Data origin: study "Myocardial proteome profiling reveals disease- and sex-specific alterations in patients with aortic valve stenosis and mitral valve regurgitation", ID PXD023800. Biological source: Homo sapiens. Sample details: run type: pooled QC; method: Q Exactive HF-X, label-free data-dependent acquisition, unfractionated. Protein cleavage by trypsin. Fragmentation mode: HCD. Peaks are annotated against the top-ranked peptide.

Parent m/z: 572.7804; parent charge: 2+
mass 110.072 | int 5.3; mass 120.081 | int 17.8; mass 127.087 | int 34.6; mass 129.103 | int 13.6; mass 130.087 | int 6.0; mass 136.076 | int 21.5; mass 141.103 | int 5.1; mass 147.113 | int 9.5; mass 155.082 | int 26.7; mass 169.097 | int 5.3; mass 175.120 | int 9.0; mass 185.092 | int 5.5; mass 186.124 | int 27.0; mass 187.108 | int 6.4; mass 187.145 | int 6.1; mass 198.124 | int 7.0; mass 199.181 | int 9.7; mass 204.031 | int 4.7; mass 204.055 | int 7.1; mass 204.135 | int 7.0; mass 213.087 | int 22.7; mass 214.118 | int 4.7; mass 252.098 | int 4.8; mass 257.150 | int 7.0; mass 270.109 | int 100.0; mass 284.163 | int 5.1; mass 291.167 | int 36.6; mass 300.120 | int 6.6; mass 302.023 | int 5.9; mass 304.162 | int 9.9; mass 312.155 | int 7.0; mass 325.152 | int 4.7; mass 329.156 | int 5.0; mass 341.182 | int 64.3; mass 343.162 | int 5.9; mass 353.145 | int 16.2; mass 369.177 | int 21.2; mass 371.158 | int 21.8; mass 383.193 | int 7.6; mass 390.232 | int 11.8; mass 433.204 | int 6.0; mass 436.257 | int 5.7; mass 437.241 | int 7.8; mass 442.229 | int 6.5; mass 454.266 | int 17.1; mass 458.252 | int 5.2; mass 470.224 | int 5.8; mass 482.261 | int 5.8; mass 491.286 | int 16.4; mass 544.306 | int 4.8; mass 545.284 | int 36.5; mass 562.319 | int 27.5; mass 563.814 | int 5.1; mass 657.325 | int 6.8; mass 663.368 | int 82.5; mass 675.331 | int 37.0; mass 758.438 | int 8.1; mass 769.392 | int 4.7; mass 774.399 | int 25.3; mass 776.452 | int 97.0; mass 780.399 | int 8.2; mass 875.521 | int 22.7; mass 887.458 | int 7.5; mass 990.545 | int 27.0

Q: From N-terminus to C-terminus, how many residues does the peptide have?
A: 10 residues in total.

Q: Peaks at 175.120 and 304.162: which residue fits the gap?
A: Subtraction gives 129.042, which matches the residue mass of glutamate (E) (129.043).

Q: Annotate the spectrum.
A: y1 (175.120) | a2 (185.092) | b2 (213.087) | b3 (300.120) | y2 (304.162) | a4 (343.162) | b4-H2O (353.145) | b4 (371.158) | y3 (433.204) | a5 (442.229) | b5 (470.224) | y5-H2O (657.325) | y5 (675.331) | y6 (774.399)

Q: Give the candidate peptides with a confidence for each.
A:
1) [-17.0265]-QTSAVELEER, secure, 99%
Looks chimeric with: GPDVLTATVSGK [z=2] - y1 (147.113) | b2 (155.082) | y2 (204.135) | b3 (270.109) | y3 (291.167) | b4 (369.177) | y4 (390.232) | b5 (482.261) | y5 (491.286) | y6 (562.319) | y7 (663.368) | y8 (776.452) | y9 (875.521) | y10 (990.545)